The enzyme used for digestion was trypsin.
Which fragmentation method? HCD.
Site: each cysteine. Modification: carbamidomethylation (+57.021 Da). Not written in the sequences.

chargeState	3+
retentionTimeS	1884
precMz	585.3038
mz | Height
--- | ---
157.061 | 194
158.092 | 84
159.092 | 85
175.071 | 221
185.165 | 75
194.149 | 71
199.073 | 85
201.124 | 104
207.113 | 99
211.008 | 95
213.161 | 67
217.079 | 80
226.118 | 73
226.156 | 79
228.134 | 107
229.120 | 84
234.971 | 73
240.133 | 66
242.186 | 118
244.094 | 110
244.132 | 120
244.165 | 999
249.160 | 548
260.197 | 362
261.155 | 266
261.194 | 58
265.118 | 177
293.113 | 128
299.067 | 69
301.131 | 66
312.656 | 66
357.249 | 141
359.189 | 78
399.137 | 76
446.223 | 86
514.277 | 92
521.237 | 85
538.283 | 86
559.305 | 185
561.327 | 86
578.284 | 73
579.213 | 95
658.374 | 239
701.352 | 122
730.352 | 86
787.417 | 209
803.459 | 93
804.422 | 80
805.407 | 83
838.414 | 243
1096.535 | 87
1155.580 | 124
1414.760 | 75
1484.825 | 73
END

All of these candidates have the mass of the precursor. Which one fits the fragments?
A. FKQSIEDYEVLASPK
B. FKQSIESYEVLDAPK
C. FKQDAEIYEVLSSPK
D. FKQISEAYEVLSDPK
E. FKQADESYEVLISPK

Option D: FKQISEAYEVLSDPK.

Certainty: 99%
Fragment matches: 244.165 -> y2; 359.189 -> y3; 446.223 -> y4; 559.305 -> y5; 658.374 -> y6; 787.417 -> y7; 804.422 -> b7; 1096.535 -> b9; 226.156 -> y2-H2O